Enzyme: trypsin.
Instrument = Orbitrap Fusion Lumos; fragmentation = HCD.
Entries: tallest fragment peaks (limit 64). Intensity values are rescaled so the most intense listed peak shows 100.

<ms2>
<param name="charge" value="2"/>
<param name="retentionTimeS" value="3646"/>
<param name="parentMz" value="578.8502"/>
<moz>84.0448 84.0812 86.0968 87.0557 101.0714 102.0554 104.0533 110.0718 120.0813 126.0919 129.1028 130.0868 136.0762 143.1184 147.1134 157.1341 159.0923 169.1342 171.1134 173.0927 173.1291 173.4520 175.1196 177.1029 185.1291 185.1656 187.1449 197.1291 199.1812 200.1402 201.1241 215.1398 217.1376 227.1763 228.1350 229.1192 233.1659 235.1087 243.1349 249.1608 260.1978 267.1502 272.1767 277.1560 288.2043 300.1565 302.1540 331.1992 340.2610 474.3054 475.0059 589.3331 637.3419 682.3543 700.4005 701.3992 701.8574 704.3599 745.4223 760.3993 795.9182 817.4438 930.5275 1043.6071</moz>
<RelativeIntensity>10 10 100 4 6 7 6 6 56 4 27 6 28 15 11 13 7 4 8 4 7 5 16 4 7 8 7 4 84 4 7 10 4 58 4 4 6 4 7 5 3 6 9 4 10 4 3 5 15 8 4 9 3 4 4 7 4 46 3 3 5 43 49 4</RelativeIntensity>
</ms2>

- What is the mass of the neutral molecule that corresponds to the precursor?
  Result 1155.686 Da; calc: (m/z − 1.00728) × 2.

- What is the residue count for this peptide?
  10 residues in total.

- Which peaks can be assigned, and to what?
  86.0968 [immonium L/I], 199.1812 [a2], 227.1763 [b2], 930.5275 [y8], 704.3599 [y6], 817.4438 [y7], 175.1196 [y1], 340.2610 [b3], 589.3331 [y5], 474.3054 [y4], 201.1241 [internal-SI], 173.1291 [internal-SI-CO], 229.1192 [internal-ID], 1043.6071 [y9]

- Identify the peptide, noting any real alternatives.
  1) LLLIDDSIVR	0.99

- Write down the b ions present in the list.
  b2 and b3.

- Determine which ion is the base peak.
  m/z 86.0968 is assigned as immonium L/I, that is, the immonium ion of leucine or isoleucine.